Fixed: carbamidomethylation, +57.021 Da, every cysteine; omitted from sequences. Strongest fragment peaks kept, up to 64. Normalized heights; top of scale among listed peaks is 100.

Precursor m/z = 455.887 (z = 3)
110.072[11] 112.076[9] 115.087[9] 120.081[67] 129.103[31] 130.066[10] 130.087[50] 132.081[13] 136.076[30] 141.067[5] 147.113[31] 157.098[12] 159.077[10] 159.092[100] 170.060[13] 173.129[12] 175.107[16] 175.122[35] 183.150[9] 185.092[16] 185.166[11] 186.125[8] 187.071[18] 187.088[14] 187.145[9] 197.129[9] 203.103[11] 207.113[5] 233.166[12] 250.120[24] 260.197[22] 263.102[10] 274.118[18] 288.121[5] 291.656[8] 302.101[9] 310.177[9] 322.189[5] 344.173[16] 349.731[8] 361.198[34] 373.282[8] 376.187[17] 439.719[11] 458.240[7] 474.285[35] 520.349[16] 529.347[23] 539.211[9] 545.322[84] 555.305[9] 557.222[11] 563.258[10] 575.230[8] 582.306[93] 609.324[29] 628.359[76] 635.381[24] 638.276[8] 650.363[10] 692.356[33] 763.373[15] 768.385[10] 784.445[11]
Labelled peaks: [(159.092, "imm. W"), (545.322, "y4"), (628.359, "y5-CH4SO"), (175.122, "y1"), (474.285, "y3"), (361.198, "y2"), (692.356, "y5"), (185.092, "b2-H2O"), (344.173, "y2-NH3"), (175.107, "a2"), (203.103, "b2"), (784.445, "y7-CH4SO"), (557.222, "b6-H2O"), (302.101, "internal-DEG"), (575.230, "b6"), (288.121, "internal-TAD")]
Proposed peptides:
1. TTADEGVM(ox)ALWR: 0.99
Chemical formula: C58H92N16O20S | Monoisotopic mass: 1364.6395 Da | Backbone bonds with an ion: 7 of 11 | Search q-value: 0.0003

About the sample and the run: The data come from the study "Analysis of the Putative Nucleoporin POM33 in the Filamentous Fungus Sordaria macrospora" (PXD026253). Origin (species): Sordaria macrospora. Mycelium grown 3 d in liquid BMM; anti-TagRFP-T immunoprecipitation on Protein G Dynabeads; SDS-PAGE, lanes cut into 4 pieces, tryptic in-gel digestion, C18 StageTips; nanoLC C18 94 min gradient, Q Exactive HF, top10 HCD DDA; MaxQuant LFQ. Proteins were digested with trypsin. Analysis was carried out on Q Exactive HF. Where isotope peaks gave a fragment's charge, it was converted to its singly charged m/z.